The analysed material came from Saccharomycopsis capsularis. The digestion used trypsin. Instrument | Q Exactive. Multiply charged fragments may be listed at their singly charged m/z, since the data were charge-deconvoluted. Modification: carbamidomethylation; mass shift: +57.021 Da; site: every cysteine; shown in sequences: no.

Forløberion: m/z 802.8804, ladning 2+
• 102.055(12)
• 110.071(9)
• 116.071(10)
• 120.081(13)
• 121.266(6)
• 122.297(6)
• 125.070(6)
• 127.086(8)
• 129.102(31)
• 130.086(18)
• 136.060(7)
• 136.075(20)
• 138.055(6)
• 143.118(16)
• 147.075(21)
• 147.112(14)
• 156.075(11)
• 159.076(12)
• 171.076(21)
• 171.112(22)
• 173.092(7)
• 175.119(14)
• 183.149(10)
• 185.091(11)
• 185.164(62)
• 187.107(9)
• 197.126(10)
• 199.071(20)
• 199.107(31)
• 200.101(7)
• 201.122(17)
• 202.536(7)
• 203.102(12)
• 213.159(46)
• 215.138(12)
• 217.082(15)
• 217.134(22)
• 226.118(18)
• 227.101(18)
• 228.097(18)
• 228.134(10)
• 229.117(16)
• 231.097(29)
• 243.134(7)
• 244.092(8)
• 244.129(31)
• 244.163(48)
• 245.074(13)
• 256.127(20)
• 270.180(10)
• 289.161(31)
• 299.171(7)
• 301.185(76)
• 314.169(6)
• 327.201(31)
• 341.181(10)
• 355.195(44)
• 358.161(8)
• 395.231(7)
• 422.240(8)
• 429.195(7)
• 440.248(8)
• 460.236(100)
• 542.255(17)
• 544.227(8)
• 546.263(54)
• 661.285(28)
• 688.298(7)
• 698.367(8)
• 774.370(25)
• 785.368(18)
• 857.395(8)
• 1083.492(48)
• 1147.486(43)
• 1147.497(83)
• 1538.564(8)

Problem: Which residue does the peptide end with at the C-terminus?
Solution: Residue: arginine (R).

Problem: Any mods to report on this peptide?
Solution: Yes. Present: oxidation on M8.

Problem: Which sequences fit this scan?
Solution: VLGTSPEM(ox)IDGAENR (prob. 0.99)

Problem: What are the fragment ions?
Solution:
175.12,y1
289.16,y2
546.26,y5
661.29,y6
774.37,y7
1147.50,y10
213.16,b2
270.18,b3
440.25,b5-H2O
185.16,a2
244.09,internal-DGA
102.06,immonium E